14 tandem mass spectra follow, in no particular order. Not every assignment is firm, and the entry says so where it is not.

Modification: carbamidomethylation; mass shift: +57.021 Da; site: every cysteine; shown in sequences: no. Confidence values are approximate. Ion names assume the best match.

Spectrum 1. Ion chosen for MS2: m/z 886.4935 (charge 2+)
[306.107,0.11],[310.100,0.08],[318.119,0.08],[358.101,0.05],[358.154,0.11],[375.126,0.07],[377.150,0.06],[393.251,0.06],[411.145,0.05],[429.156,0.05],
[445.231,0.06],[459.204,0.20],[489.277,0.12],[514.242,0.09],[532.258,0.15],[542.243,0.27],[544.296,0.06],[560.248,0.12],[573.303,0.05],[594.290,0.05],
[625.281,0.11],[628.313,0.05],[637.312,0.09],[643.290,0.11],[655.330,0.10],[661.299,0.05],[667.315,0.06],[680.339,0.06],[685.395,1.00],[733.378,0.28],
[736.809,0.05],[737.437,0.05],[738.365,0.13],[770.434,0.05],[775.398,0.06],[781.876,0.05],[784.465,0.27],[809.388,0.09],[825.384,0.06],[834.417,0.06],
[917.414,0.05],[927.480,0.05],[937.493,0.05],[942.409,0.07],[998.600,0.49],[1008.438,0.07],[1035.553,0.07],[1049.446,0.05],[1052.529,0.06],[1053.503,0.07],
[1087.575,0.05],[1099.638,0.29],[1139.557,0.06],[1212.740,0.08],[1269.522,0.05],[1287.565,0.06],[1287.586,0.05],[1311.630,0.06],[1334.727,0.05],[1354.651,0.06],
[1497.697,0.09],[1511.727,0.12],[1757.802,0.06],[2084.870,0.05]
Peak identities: 685.395 is y6; 998.600 is y9; 1099.638 is y10; 542.243 is b5-H2O; 784.465 is y7; 459.204 is b4; 532.258 is a5; 489.277 is y4; 560.248 is b5; 358.154 is b3; 655.330 is b6-H2O; 1212.740 is y11; 1087.575 is b10
Putative peptide: IEDTTLTITVPVVSQR (confidence 0.90)
Mods: none | Theoretical neutral mass: 1770.9727 Da | Bonds covered: 8 of 15 | Neutral mass: 1770.972 Da

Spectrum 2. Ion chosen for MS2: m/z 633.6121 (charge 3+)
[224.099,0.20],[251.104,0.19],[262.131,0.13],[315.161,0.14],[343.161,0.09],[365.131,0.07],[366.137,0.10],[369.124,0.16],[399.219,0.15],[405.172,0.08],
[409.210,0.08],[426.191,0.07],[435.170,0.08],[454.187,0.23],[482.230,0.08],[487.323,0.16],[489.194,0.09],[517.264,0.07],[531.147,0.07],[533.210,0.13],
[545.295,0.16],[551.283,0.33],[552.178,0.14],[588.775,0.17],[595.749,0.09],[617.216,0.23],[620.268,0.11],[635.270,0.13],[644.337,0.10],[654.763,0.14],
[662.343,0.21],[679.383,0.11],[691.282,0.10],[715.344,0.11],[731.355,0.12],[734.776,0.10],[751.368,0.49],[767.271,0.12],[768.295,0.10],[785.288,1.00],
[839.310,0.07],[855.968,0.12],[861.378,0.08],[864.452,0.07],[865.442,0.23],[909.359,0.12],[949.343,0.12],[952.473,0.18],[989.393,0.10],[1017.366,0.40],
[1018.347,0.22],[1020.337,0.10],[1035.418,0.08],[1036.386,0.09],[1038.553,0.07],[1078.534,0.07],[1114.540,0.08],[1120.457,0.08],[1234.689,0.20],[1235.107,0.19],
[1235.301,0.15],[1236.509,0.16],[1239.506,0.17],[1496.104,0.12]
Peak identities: 785.288 is b7; 751.368 is y7; 1017.366 is b9-H2O; 551.283 is y5; 454.187 is b4; 1018.347 is b9-NH3; 552.178 is b5-NH3; 767.271 is b7-H2O; 343.161 is AEAA internal; 409.210 is y3; 1114.540 is y10; 864.452 is y8; 426.191 is a4
Putative peptide: HMNADTDYSIAEAAFN(+0.98)K (confidence 0.85); or other (confidence 0.15)
Mods: deamidation on N16 | Theoretical neutral mass: 1897.8152 Da | Bonds covered: 6 of 16 | Neutral mass: 1897.814 Da

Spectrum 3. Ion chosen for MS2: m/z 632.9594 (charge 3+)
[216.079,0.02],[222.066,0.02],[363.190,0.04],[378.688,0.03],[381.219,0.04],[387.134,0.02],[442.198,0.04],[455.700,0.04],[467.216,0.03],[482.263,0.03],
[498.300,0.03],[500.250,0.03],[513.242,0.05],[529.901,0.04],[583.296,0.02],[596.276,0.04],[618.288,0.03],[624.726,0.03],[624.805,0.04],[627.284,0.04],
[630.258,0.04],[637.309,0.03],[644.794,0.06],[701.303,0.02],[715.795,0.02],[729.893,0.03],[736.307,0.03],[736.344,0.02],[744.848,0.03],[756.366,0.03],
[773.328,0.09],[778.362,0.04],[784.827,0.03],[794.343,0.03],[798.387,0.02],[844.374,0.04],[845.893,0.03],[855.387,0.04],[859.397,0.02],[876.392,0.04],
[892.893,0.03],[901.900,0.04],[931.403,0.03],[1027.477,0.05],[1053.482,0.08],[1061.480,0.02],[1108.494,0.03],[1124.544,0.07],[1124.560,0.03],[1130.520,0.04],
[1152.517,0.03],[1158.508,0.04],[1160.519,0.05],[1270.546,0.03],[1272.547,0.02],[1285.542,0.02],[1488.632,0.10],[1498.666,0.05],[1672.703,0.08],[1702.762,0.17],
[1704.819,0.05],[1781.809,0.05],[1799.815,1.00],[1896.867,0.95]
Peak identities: 1799.815 is y15; 1896.867 is prec; 1702.762 is y14; 773.328 is y6; 1124.544 is b10; 1498.666 is b13-H2O; 1781.809 is y15-H2O; 844.374 is y7; 778.362 is y13++; 627.284 is prec-NH3+++; 381.219 is y3; 482.263 is y4; 756.366 is PFERPE internal; 1270.546 is y11
Putative peptide: PPFERPEAEAMCTSFK (confidence 0.98)
Mods: only the fixed ones | Theoretical neutral mass: 1895.8546 Da | Bonds covered: 8 of 15 | Neutral mass: 1895.856 Da

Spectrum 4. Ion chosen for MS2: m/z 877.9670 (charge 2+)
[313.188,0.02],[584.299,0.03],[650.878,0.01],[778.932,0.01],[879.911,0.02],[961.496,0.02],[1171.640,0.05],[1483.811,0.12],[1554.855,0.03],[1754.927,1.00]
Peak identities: 1754.927 is prec; 1483.811 is y13; 1171.640 is y10; 1554.855 is y14; 584.299 is b6; 961.496 is y8
Putative peptide: AEAPSKPITVTVEEQR (confidence 0.90)
Mods: none | Theoretical neutral mass: 1753.9210 Da | Bonds covered: 4 of 15 | Neutral mass: 1753.919 Da

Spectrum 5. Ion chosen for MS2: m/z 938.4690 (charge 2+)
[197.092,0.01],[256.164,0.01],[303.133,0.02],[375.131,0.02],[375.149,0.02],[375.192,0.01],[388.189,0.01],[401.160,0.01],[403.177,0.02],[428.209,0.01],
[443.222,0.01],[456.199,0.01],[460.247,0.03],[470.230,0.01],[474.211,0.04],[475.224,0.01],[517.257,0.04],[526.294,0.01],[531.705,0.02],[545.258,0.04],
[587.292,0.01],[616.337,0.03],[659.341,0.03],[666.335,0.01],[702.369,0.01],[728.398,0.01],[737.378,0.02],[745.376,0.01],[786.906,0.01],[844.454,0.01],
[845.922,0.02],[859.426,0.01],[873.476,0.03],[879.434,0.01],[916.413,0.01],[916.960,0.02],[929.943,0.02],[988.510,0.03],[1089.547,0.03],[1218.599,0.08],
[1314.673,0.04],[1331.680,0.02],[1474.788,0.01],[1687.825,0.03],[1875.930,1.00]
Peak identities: 1218.599 is y11; 1314.673 is y12-NH3; 545.258 is b6; 474.211 is b5; 517.257 is a6; 616.337 is y6; 988.510 is y9; 873.476 is y8; 460.247 is y4; 1687.825 is y16; 1089.547 is y10; 737.378 is y14++; 403.177 is b4; 1331.680 is y12; 929.943 is prec-NH3++; 745.376 is y7; 666.335 is y12++; 879.434 is y17-NH3++; 256.164 is AAI internal; 456.199 is b5-H2O; 786.906 is y15++; 443.222 is y4-NH3
Putative peptide: TSDVAAIETDKEGVQNAK (confidence 0.99)
Mods: none | Theoretical neutral mass: 1874.9222 Da | Bonds covered: 12 of 17 | Neutral mass: 1874.923 Da

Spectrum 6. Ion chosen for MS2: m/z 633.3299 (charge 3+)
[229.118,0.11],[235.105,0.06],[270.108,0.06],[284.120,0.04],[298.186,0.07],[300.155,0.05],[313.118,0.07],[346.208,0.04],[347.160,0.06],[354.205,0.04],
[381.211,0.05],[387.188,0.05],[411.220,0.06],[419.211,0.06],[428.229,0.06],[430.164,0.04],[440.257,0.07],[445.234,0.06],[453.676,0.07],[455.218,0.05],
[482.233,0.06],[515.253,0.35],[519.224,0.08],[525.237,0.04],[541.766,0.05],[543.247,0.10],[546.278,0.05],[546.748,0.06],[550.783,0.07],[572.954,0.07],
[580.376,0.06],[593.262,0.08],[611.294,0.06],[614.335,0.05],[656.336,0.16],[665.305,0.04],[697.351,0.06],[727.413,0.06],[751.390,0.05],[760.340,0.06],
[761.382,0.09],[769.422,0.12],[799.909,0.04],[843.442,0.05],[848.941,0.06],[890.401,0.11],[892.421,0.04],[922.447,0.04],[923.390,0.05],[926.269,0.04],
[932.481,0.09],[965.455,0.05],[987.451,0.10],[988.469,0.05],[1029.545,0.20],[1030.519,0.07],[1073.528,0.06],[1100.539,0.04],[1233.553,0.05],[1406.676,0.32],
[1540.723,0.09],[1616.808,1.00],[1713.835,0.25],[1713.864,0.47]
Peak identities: 1616.808 is y14; 1713.864 is y15; 515.253 is y5; 1406.676 is y12; 727.413 is y7; 1073.528 is y10-H2O; 546.278 is y10++; 614.335 is y6; 799.909 is y14-H2O++
Putative peptide: ALPPLWENLDLVPAGDR plus a sodium ion in place of a proton (+21.982 Da), site not determined (confidence 0.90)
Neutral mass: 1896.968 Da

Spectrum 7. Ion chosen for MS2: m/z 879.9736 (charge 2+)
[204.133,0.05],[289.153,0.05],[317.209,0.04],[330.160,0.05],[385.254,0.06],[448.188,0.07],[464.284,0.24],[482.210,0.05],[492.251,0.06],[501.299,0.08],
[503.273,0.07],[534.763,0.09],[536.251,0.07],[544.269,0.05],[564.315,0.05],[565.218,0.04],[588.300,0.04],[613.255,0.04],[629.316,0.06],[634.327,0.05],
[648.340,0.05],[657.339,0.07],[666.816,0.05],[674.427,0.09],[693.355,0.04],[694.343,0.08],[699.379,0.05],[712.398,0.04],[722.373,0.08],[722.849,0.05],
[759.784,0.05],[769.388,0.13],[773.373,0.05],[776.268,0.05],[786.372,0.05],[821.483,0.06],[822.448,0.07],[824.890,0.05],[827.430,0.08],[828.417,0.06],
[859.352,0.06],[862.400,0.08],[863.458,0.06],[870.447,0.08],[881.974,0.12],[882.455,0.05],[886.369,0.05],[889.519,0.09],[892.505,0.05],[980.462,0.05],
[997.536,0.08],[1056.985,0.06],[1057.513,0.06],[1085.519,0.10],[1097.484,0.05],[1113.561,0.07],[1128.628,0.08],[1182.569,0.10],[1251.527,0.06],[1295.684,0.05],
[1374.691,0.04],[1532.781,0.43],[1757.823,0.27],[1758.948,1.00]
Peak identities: 1758.948 is prec; 1532.781 is y13; 464.284 is y4; 769.388 is b6; 1085.519 is b9; 1182.569 is b10; 889.519 is y8; 534.763 is b9-NH3++; 674.427 is y6; 870.447 is b7; 1295.684 is b11; 648.340 is b11++; 204.133 is y2; 564.315 is y10++; 693.355 is y12++
Putative peptide: IIFEEHTQSPIFLGK (confidence 0.99)
Mods: none | Theoretical neutral mass: 1757.9352 Da | Bonds covered: 9 of 14 | Neutral mass: 1757.933 Da

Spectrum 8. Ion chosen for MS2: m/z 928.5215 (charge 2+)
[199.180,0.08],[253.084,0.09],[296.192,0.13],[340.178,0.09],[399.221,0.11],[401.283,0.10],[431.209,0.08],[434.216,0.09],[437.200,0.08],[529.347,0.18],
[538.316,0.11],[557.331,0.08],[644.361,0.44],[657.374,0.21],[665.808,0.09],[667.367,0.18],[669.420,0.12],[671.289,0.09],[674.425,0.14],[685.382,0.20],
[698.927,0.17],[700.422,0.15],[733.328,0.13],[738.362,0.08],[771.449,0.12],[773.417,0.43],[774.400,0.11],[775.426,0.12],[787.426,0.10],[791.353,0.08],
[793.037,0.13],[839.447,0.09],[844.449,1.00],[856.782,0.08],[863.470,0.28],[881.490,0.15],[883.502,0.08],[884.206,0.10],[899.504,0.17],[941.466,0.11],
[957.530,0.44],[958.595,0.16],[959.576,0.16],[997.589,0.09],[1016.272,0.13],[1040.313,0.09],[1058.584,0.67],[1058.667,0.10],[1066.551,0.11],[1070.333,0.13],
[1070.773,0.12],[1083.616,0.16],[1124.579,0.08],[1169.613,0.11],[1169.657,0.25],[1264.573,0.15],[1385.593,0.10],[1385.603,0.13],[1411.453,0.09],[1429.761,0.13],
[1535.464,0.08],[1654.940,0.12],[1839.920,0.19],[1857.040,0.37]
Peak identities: 844.449 is y7; 1058.584 is y9; 644.361 is y5; 957.530 is y8; 773.417 is y6; 863.470 is y15-NH3++; 685.382 is b6; 529.347 is y4; 667.367 is b6-H2O; 899.504 is b8; 1083.616 is b10; 881.490 is b8-H2O; 296.192 is b3-H2O; 1429.761 is y12; 538.316 is b5-H2O; 401.283 is y3
Putative peptide: LSLLEELTLAEN(+0.98)QLLR (confidence 0.95)
Mods: deamidation on N12 | Theoretical neutral mass: 1855.0302 Da | Bonds covered: 9 of 15 | Neutral mass: 1855.028 Da

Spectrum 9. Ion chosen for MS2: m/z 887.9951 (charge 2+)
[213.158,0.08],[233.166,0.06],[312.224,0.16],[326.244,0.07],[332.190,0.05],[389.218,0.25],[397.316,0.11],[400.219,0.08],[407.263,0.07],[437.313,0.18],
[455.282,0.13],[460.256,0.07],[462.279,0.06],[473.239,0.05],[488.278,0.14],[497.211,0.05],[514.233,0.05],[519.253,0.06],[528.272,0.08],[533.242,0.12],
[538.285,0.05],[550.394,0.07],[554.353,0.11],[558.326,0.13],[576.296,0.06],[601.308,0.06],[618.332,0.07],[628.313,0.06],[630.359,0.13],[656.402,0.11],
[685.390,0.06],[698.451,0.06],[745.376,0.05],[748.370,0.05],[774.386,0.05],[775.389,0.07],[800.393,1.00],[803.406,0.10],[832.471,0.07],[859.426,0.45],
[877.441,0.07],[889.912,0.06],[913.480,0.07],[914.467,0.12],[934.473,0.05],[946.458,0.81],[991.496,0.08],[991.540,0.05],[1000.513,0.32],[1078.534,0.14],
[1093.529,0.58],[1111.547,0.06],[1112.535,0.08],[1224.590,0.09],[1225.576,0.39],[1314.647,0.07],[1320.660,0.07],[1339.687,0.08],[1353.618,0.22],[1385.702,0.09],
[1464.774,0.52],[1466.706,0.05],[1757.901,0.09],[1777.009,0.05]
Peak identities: 859.426 is y7-H2O; 1225.576 is y11; 437.313 is b4; 1078.534 is y10; 991.496 is y9; 1320.660 is y12-H2O; 550.394 is b5; 877.441 is y7; 934.473 is y8
Putative peptide: PLLLLFSGGSINPQYR (confidence 0.85); or other (confidence 0.15)
Mods: none | Theoretical neutral mass: 1773.9778 Da | Bonds covered: 6 of 15 | Neutral mass: 1773.976 Da

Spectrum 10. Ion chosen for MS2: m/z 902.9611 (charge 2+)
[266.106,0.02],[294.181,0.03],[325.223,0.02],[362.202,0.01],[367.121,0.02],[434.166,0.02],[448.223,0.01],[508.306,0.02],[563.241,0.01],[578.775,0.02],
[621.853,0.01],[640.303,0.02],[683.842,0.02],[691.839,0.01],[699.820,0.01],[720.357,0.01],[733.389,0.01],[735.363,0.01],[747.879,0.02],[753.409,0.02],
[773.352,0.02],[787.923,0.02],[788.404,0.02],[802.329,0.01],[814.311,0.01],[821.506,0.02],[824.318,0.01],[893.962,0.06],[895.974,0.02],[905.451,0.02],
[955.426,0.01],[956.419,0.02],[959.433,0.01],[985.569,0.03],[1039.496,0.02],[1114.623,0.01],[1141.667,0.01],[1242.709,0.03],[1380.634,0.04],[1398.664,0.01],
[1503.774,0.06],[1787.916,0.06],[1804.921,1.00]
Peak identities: -
Putative peptide: no reliable match
Neutral mass: 1803.908 Da

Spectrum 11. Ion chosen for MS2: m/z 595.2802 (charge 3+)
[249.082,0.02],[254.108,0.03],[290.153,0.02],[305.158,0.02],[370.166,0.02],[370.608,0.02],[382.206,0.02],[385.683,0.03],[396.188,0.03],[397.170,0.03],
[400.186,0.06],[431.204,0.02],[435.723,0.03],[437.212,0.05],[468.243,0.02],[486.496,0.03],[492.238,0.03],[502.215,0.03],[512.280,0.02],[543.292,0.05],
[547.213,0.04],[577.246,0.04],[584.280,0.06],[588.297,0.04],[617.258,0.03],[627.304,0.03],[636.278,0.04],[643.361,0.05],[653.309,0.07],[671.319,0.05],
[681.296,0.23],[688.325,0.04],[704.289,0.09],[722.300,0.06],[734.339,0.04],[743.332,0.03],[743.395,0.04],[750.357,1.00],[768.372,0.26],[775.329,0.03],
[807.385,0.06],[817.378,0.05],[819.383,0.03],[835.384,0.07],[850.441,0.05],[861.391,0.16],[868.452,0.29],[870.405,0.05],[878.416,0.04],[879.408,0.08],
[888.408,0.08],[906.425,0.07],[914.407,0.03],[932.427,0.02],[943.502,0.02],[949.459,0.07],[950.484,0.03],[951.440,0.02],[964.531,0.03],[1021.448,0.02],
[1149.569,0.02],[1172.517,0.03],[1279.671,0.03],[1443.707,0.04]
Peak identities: -
Putative peptide: unassigned
Neutral mass: 1782.819 Da

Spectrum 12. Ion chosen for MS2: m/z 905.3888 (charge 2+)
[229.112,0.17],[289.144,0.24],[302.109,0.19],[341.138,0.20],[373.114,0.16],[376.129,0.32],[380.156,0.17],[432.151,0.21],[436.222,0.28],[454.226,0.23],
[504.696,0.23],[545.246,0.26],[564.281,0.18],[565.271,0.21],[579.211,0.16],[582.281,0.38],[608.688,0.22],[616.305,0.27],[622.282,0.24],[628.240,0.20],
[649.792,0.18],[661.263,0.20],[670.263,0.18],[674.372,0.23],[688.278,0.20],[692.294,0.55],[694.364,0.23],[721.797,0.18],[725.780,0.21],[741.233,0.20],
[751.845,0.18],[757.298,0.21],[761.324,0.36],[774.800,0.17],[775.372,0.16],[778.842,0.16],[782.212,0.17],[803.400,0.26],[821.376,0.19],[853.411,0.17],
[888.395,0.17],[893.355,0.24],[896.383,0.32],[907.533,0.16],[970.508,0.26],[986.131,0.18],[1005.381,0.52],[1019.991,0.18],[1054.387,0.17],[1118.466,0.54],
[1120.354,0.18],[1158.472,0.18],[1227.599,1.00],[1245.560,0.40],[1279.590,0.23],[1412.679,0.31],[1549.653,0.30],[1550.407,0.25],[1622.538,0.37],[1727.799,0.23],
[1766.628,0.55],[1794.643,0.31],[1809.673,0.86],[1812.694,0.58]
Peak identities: 692.294 is y6; 1118.466 is b9; 1005.381 is b8; 896.383 is prec-H2O++; 1158.472 is b10-NH3
Putative peptide: TCRCPDNTLGVDCIE (confidence 0.35); or other (confidence 0.65)
Neutral mass: 1808.763 Da

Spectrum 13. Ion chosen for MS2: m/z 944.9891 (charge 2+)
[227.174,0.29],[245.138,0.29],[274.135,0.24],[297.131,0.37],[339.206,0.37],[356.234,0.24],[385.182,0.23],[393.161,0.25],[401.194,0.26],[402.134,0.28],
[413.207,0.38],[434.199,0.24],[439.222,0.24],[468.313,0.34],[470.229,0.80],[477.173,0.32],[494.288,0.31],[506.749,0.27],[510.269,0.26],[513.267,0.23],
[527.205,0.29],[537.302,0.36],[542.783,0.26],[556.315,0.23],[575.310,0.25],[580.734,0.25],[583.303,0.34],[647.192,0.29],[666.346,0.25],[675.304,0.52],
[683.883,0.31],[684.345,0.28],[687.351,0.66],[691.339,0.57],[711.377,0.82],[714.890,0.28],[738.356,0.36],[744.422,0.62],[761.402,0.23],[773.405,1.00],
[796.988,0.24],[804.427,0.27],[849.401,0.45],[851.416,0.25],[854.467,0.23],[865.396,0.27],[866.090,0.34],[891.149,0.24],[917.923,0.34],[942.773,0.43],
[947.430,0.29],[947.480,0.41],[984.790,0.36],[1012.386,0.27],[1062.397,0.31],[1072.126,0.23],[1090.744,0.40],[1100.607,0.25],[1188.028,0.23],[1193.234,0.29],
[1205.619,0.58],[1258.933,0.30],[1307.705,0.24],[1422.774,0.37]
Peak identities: 470.229 is b5; 1205.619 is y10; 413.207 is b4; 583.303 is b6; 684.345 is b7; 666.346 is b7-H2O
Putative peptide: (+26.02)-LSDAGITPLFLTSQEDR (confidence 0.40); or other (confidence 0.60)
Neutral mass: 1887.964 Da

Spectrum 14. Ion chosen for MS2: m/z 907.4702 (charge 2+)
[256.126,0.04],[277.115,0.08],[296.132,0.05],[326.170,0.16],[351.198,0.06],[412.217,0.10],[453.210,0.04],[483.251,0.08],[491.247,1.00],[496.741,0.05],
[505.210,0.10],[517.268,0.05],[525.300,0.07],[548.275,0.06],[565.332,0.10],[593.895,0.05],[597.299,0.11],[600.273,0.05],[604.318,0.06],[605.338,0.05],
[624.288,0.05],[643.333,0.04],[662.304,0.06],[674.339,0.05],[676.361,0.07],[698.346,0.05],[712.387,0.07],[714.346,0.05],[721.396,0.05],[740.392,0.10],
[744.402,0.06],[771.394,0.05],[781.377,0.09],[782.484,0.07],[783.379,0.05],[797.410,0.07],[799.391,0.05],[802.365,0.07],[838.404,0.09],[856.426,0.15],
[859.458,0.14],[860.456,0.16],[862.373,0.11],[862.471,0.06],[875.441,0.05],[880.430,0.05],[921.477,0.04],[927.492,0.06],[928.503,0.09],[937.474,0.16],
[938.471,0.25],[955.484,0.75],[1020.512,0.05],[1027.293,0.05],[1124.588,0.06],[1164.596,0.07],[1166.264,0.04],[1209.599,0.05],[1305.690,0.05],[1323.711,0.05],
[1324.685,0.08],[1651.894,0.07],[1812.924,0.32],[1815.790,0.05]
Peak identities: 491.247 is y4; 955.484 is b11; 938.471 is b11-NH3; 937.474 is b11-H2O; 326.170 is PVE internal; 856.426 is b10; 859.458 is y8; 597.299 is b7; 565.332 is PASLPV internal; 781.377 is b9-H2O; 838.404 is b10-H2O; 277.115 is y2-H2O; 483.251 is b6; 927.492 is a11; 744.402 is y7-H2O; 771.394 is a9; 698.346 is b8; 799.391 is b9; 1305.690 is b15-H2O; 1323.711 is b15
Putative peptide: ASGPGLNTTGVPASLPVEF (confidence 0.90)
Mods: none | Theoretical neutral mass: 1812.9258 Da | Bonds covered: 7 of 18 | Neutral mass: 1812.926 Da

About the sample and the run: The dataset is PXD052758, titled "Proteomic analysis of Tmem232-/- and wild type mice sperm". The sample was taken from Mus musculus. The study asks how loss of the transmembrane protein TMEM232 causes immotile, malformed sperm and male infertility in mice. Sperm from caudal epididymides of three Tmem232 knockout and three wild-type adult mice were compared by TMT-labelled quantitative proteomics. The proteins were cleaved with trypsin. The data come from timsTOF Pro. Charge deconvolution was applied to those fragments whose charge was readable.